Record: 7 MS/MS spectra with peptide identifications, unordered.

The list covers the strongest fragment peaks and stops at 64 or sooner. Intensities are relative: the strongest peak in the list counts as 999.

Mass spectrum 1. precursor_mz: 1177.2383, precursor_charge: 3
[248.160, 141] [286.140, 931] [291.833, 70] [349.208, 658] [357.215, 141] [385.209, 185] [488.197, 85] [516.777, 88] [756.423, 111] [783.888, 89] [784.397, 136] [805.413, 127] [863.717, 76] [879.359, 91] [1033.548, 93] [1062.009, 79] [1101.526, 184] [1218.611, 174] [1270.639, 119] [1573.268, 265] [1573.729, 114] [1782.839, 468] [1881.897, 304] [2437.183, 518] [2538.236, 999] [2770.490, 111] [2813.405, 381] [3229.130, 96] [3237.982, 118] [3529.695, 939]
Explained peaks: 248.160 y_2 +TK, 349.208 y_3 +T, 805.413 y_7, 516.777 y_9++ +AR, 1218.611 y_11 +GE, 783.888 y_14++ +SNF, 1782.839 y_16 +TD, 1881.897 y_17 +V, 1062.009 y_20++ +AGI, 2437.183 y_23 +GKE, 2538.236 y_24 +T, 1573.268 y_29++, 286.140 b_3 +DIG, 385.209 b_4 +V, 879.359 b_8, 357.215 a_4, 3529.695 precursor
Best match: DIGVDSEYLTGKEAGIVTDSNFGEARPLMDTTK - fairly high, 90%
Theoretical neutral mass: 3528.6930 Da; Intensity explained: 79%; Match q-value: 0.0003; Precursor neutral mass: 3528.693 Da

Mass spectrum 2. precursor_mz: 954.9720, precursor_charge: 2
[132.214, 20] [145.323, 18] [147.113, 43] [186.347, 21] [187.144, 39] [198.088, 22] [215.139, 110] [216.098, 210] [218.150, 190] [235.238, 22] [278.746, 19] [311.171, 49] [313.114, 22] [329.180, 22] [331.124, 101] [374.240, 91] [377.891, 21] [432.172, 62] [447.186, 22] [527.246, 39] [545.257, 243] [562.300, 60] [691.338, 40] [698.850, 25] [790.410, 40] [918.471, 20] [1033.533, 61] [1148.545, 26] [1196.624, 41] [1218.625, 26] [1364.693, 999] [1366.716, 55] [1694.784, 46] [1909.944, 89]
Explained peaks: 147.113 y_1 +K, 218.150 y_2 +A, 374.240 y_4 +GV, 562.300 y_6 +GM, 691.338 y_7 +E, 790.410 y_8 +V, 1033.533 y_10 +DK, 1364.693 y_13 +PAY, 1694.784 y_16 +NTD, 215.139 b_2 +IT, 329.180 b_3 +N, 545.257 b_5 +TD, 311.171 b_3-H2O, 527.246 b_5-H2O, 187.144 a_2, 198.088 internal TN-H2O, 216.098 internal TN, 313.114 internal NTD-H2O, 331.124 internal NTD, 432.172 internal TNTD, 447.186 internal DPAY
Best match: ITNTDPAYDKVEGMGVAK - high, 99%
Theoretical neutral mass: 1907.9299 Da; Intensity explained: 86%; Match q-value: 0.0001; Precursor neutral mass: 1907.929 Da

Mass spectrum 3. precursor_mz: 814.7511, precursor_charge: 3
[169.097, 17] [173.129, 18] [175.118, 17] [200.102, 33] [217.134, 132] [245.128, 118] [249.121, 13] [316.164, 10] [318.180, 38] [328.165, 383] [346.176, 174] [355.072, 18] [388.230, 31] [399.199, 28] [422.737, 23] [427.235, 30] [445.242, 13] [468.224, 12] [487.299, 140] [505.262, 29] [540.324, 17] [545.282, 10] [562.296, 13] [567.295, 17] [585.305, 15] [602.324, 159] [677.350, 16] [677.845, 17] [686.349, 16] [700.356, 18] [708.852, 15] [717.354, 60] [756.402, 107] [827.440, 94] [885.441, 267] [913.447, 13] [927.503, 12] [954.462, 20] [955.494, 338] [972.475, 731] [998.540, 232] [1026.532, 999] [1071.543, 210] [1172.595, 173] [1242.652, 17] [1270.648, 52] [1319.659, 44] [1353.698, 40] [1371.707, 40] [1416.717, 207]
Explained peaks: 175.118 y_1 +R, 388.230 y_3 +NV, 487.299 y_4 +V, 602.324 y_5 +D, 717.354 y_6 +D, 885.441 y_8 +AP, 972.475 y_9 +S, 1071.543 y_10 +V, 1172.595 y_11 +T, 1319.659 y_12 +F, 1416.717 y_13 +P, 708.852 y_13++, 540.324 b_5, 756.402 b_7 +TD, 827.440 b_8 +A, 955.494 b_9 +Q, 1026.532 b_10 +A, 562.296 b_11++ +P, 1270.648 b_12 +F, 1371.707 b_13 +T, 686.349 b_13++, 585.305 y_5-NH3, 954.462 y_9-H2O, 505.262 b_10-NH3++, 1353.698 b_13-H2O, 677.350 b_13-H2O++, 677.845 b_13-NH3++, 927.503 a_9, 998.540 a_10, 1242.652 a_12, 169.097 internal AP, 200.102 internal AQ, 217.134 internal PF-CO, 245.128 internal PF, 316.164 internal APF, 328.165 internal PFT-H2O, 346.176 internal PFT, 445.242 internal PFTV
Best match: IGRVNTDAQAPFTVSAPDDVNVR - high, 99%
Theoretical neutral mass: 2441.2299 Da; Intensity explained: 95%; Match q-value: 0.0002; Precursor neutral mass: 2441.231 Da

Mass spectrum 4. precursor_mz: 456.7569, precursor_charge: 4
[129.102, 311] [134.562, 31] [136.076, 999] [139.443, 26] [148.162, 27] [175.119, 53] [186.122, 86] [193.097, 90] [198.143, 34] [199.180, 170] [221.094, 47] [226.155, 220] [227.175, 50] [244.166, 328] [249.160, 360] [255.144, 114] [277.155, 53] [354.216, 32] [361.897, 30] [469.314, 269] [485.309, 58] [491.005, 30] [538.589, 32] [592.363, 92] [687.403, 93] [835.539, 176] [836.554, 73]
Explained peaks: 244.166 y_2 +PK, 469.314 y_4 +PK, 835.539 y_8, 592.363 y_11++ +YGK, 277.155 b_2 +LY, 129.102 y_1-H2O, 226.155 y_2-H2O, 249.160 a_2, 186.122 internal GK, 193.097 internal YG-CO, 221.094 internal YG, 136.076 immonium Y
Best match: LYGSGYYGKPLGVPKPK - fairly high, 90%
Theoretical neutral mass: 1822.9982 Da; Intensity explained: 78%; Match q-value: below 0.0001; Precursor neutral mass: 1822.998 Da

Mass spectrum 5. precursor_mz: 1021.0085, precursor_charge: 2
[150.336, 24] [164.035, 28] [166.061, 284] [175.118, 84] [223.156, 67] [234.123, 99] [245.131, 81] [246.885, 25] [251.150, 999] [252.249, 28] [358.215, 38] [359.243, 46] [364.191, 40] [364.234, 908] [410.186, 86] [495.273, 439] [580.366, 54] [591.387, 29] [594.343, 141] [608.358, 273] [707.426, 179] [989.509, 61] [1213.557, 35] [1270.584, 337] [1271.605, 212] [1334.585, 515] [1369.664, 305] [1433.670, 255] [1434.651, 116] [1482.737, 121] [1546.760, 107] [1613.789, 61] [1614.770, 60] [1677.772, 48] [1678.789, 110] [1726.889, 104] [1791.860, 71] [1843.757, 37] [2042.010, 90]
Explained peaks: 175.118 y_1 +R, 359.243 y_3 +LA, 1334.585 y_12, 1433.670 y_13 +V, 1546.760 y_14 +L, 1677.772 y_15 +M, 251.150 b_2 +IH, 364.234 b_3 +L, 495.273 b_4 +M, 608.358 b_5 +L, 707.426 b_6 +V, 1270.584 y_12-CH4SO, 1369.664 y_13-CH4SO, 1482.737 y_14-CH4SO, 1613.789 y_15-CH4SO, 223.156 a_2, 580.366 a_5, 245.131 internal LM, 358.215 internal LML
Best match: IHLMLVGGNYM[Oxidation]GNHELAR - fairly high, 90%
Theoretical neutral mass: 2040.0033 Da; Intensity explained: 75%; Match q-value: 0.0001; Precursor neutral mass: 2040.002 Da

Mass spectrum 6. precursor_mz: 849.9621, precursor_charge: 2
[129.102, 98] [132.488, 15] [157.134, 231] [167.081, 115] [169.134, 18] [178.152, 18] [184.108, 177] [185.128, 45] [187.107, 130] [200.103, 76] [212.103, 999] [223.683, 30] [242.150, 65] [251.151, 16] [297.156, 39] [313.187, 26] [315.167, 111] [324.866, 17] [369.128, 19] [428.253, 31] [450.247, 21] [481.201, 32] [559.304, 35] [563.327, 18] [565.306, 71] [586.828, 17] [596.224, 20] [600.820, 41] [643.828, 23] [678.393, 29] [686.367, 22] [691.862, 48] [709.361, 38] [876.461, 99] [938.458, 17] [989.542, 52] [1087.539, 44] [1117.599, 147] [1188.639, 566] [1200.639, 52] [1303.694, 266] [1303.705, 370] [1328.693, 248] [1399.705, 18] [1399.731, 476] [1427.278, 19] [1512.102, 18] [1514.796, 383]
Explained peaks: 187.107 y_2 +AP, 315.167 y_3 +Q, 428.253 y_4 +I, 565.306 y_5 +H, 678.393 y_6 +L, 1303.705 y_12, 1514.796 y_14 +PN, 185.128 b_2 +AI, 297.156 y_3-H2O, 1188.639 y_11-H2O, 1399.731 y_13-H2O, 1117.599 b_11-NH3, 559.304 b_11-NH3++, 157.134 a_2, 184.108 internal PN-CO, 200.103 internal QA, 212.103 internal PN, 242.150 internal IQ, 251.151 internal LH, 313.187 internal IQA, 450.247 internal HIQA, 481.201 internal PNPGD
Best match: AIPNPGDDKILHIQAP - fairly high, 90%
Theoretical neutral mass: 1697.9101 Da; Intensity explained: 75%; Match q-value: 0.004; Precursor neutral mass: 1697.910 Da

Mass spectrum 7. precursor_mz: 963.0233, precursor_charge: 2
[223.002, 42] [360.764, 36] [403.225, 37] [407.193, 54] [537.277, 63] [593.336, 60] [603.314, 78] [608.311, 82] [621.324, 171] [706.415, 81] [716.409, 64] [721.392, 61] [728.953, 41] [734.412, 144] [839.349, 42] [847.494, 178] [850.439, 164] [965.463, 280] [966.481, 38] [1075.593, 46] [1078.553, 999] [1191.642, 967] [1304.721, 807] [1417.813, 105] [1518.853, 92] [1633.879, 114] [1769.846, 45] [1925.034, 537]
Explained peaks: 537.277 y_5, 608.311 y_6 +A, 721.392 y_7 +I, 850.439 y_8 +E, 965.463 y_9 +D, 1078.553 y_10 +L, 1191.642 y_11 +I, 1304.721 y_12 +L, 1417.813 y_13 +L, 1518.853 y_14 +T, 1633.879 y_15 +D, 407.193 b_3 +KYD, 621.324 b_5 +TL, 734.412 b_6 +L, 847.494 b_7 +I, 1075.593 b_9 +LD, 603.314 b_5-H2O, 716.409 b_6-H2O, 706.415 a_6, 1925.034 precursor
Best match: KYDTLLILDEIATGFGR - high, 99%
Theoretical neutral mass: 1924.0306 Da; Intensity explained: 94%; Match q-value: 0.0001; Precursor neutral mass: 1924.032 Da

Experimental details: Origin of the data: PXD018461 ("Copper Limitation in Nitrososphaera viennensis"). Sample species: Nitrososphaera viennensis EN76. Enzyme used for proteolysis: trypsin. Instrument used: Q Exactive Plus. Fragment m/z values are singly charged equivalents where a charge could be assigned, and as recorded otherwise.